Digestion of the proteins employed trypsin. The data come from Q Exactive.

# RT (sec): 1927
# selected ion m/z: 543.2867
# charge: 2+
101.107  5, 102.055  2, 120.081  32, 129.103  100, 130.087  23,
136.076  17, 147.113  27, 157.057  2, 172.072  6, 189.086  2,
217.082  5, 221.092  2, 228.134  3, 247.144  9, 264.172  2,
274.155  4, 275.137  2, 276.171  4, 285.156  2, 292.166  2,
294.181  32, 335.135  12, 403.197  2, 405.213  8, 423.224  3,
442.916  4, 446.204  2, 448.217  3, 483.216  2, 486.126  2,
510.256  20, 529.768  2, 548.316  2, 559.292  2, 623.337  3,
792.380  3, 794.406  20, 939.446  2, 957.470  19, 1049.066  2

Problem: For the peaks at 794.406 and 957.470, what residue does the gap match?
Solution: The residue matching the gap of 163.064 is tyrosine (Y), residue mass 163.063.

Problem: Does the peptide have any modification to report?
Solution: No modification to report.

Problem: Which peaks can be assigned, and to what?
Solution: 129.10 -> y1-H2O, 294.18 -> y2, 120.08 -> imm F, 147.11 -> y1, 130.09 -> y1-NH3, 510.26 -> y4, 794.41 -> y7, 957.47 -> y8, 136.08 -> imm Y, 335.14 -> int YGN, 405.21 -> y3-H2O, 172.07 -> int GN, 217.08 -> int SE, 101.11 -> a1, 274.16 -> b2-H2O, 276.17 -> y2-H2O, 423.22 -> y3, 623.34 -> y5, 448.22 -> int YGNI, 228.13 -> int NI, 792.38 -> b7, 285.16 -> int GNI, 292.17 -> b2, 446.20 -> b4-NH3, 221.09 -> int YG, 559.29 -> b5-NH3, 264.17 -> a2, 102.06 -> imm E, 275.14 -> b2-NH3, 189.09 -> int SE-CO

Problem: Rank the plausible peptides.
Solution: KYGNISEFK
Assignment confidence: firm
Competing matches: none

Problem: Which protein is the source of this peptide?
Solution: Lipoprotein (HMPREF9195_02372, A0AA87NN64, Treponema medium), residues 117 to 125.

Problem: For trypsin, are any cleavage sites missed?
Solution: No cut occurred after K1, so the count is 1.

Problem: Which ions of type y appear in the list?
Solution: y1, y2, y3, y4, y5, y7 and y8.

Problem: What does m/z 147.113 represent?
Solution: m/z 147.113: y1, the last residue (K), charge 1+.